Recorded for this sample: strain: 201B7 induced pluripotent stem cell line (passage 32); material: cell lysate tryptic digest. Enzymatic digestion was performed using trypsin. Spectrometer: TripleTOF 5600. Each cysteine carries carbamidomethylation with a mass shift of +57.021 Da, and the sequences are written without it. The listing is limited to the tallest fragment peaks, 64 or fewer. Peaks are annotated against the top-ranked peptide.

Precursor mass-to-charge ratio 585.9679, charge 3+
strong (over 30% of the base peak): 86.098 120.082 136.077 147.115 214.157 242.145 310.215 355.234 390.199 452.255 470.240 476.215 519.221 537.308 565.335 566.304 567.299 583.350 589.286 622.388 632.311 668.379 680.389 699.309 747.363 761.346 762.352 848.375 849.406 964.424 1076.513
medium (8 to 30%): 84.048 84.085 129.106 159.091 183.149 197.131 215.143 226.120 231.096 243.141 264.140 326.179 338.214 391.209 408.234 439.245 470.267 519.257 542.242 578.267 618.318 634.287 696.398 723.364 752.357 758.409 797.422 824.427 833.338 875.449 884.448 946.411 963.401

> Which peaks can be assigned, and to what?
147.12 is y1 | 390.20 is y3 | 747.36 is y6 | 1076.51 is y9 | 355.23 is b3 | 470.27 is b4 | 583.35 is b5 | 680.39 is b6 | 946.41 is y8-NH3 | 338.21 is b3-NH3 | 452.26 is b4-H2O | 565.34 is b5-H2O | 214.16 is a2 | 86.10 is Imm-L/I

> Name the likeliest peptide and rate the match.
QLLDLPLDTDLENEK, 99%

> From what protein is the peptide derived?
Centromere/kinetochore protein zw10 homolog (ZW10, O43264), residues 306 to 320.

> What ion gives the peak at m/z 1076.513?
The peak at m/z 1076.513 is assigned to y9, which represents the last 9 residues (LDTDLENEK), charge 1+.